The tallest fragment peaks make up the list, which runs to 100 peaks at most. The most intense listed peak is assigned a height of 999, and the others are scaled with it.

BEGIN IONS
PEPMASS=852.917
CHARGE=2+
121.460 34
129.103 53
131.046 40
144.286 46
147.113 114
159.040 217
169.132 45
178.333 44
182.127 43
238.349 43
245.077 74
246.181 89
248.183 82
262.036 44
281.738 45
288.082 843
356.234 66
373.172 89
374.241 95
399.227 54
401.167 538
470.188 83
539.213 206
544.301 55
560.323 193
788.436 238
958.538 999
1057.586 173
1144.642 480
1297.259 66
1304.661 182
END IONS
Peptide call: [+43.0058]-DELC[+57.0215]SVGLDLWQVK [90%]
PTMs: carbamylation on the N-terminus and carbamidomethylation on C4
Chemical formula: C74H117N19O25S
Explained intensity: 79%
Cleavages seen: 10 of 13
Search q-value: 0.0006
Protein: Calreticulin (LOC113502294, A0A7E5WGW4)
Protein's organism: Trichoplusia ni
Neutral mass: 1703.819 Da
Assigned peaks:
147.113  y1
246.181  y2
374.241  y3
560.323  y4
788.436  y6
958.538  y8
1144.642  y10
1304.661  y11
159.040  b1
288.082  b2
401.167  b3
129.103  y1-H2O
131.046  a1
373.172  a3
399.227  internal-GLDL

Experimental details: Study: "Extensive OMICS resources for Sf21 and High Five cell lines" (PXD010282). Species listed for the study: Spodoptera frugiperda and Trichoplusia ni. The proteins had been digested by trypsin. Peaks come from MaxQuant's processed lists, in which most multiply charged fragments are given as 1+.